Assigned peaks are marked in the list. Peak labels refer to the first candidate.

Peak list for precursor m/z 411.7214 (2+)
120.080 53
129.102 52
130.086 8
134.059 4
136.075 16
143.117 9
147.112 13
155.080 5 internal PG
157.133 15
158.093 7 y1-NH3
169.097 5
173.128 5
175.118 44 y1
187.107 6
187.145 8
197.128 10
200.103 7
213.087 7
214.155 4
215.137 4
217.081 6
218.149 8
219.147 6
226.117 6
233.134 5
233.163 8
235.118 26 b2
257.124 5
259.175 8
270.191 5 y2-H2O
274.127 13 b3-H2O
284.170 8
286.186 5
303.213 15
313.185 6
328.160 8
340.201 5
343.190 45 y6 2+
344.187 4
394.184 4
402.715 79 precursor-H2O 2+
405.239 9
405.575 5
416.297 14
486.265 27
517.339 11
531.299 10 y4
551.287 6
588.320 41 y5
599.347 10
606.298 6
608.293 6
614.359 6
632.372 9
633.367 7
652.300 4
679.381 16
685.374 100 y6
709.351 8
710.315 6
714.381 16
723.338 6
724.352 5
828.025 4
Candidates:
- HPGGWLR (0.90)
Theoretical neutral mass: 821.4297 Da; Share of listed intensity explained: 42%; Bond coverage: 4 of 6; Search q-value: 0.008; Protein: Small Nuclear RNA (snRNA) Associated protein (sna-2, Q94050); Protein's organism: Caenorhabditis elegans

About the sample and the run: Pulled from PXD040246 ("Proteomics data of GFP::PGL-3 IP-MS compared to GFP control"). Sample species: Caenorhabditis elegans. Recorded for this sample: material: embryos; treatment: heat stress (26 °C); extract: GFP-Trap immunoprecipitation. Digest: trypsin. Mass spectrometer Orbitrap Exploris 480, fragmentation HCD.